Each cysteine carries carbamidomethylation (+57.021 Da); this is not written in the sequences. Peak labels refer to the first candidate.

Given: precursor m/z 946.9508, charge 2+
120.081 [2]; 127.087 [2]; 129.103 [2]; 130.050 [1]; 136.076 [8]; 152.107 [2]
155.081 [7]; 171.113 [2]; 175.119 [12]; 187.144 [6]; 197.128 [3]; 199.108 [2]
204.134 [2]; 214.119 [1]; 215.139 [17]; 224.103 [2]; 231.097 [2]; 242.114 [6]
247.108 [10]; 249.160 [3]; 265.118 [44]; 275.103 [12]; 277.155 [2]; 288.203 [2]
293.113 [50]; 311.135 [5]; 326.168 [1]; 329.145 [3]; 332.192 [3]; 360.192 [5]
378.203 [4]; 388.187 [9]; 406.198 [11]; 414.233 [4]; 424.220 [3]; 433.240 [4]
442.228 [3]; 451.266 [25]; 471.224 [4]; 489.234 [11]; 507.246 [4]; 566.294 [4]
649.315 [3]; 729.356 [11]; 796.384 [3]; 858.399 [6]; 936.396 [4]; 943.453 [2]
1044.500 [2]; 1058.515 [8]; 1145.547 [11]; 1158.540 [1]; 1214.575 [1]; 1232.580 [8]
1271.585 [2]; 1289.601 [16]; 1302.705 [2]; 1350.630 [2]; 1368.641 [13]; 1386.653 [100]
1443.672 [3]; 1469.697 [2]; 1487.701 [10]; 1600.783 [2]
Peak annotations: 175.119 y1 +R, 288.203 y2 +I, 451.266 y3 +Y, 566.294 y4 +D, 729.356 y5 +Y, 858.399 y6 +E, 1058.515 y8 +LS, 1145.547 y9 +S, 1232.580 y10 +S, 1289.601 y11 +G, 1386.653 y12 +P, 1487.701 y13 +T, 1600.783 y14 +L, 293.113 b2 +EY, 406.198 b3 +L, 507.246 b4 +T, 1214.575 y10-H2O, 1271.585 y11-H2O, 1368.641 y12-H2O, 1469.697 y13-H2O, 275.103 b2-H2O, 388.187 b3-H2O, 489.234 b4-H2O, 265.118 a2, 378.203 a3, 127.087 internal PG-CO, 155.081 internal PG, 171.113 internal TP-CO, 187.144 internal LT-CO, 197.128 internal LT-H2O, 199.108 internal TP, 215.139 internal LT, 224.103 internal PGS-H2O, 242.114 internal PGS, 249.160 internal YL-CO, 277.155 internal YL, 329.145 internal PGSS, 442.228 internal PGSSL, 136.076 imm Y
Match: EYLTPGSSLSEYDYIR (confidence 99%)
Calculated monoisotopic mass: 1891.8840 Da | Precursor error: +1.6 ppm | Matched intensity: 86% | Cleavages seen: 13 of 15 | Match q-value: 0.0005 | Observed mass: 1891.887 Da | Order taken from the database: E1-Y2, L9-S10

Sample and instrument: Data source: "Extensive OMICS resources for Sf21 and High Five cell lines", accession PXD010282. The study's record names Spodoptera frugiperda and Trichoplusia ni. Conditions of this sample: strain: Sf21; material: cells; extract: tryptic peptides, high pH reversed-phase prefractionated; method: MaxQuant Andromeda peak list, HCD FTMS. Cleavage enzyme: trypsin. Fragment m/z values are singly charged equivalents where a charge could be assigned, and as recorded otherwise.